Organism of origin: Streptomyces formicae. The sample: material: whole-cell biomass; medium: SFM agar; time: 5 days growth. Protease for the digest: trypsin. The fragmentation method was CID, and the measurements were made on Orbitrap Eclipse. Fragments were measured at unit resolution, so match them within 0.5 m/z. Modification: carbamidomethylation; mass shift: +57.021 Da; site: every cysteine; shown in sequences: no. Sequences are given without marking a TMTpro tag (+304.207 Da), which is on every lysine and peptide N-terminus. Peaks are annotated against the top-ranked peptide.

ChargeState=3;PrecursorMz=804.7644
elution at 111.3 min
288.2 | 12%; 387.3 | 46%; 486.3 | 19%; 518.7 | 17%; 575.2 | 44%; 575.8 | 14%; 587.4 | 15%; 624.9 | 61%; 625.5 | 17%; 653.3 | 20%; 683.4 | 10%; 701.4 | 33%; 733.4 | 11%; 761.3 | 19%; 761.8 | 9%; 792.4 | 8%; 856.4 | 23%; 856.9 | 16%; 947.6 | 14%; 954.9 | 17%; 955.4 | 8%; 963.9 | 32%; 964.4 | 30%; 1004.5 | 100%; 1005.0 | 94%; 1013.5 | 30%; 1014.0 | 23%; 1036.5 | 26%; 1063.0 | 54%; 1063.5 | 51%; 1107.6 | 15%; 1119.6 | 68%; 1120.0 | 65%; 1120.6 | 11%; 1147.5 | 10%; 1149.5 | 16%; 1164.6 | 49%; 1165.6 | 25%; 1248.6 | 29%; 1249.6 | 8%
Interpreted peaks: y18²⁺ or b16-H2O²⁺ = 1004.5, b18²⁺ = 1119.6, b9²⁺ = 624.9, b17²⁺ = 1063.0, y10 = 1164.6, y3 = 387.3, y6 = 701.4, b15²⁺ = 963.9, b16²⁺ = 1013.5, b9 = 1248.6, b7 = 1036.5, y10 M+1 = 1165.6, b13²⁺ = 856.4, b10²⁺ = 653.3, y4 = 486.3, b7²⁺ = 518.7, b15-H2O²⁺ = 954.9, b8 = 1149.5, y5 = 587.4, y9 = 1107.6, y8 = 947.6, y2 = 288.2, b11²⁺ = 733.4, y6-H2O = 683.4, b5 = 792.4, b9 M+1 = 1249.6
Proposed sequence: TDTGLEDLVGCFVNTVVIR (99%)
Modified residues: only the fixed ones
Share of listed intensity explained: 65%
Backbone bonds with an ion: 12 of 18
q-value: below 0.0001
Source protein: Siderophore biosynthesis non-ribosomal peptide synthetase modules, Bacillibactin synthetase component F (KY5_0911, A0A291Q2I1)
Species: Streptomyces formicae
Precursor neutral mass: 2411.271 Da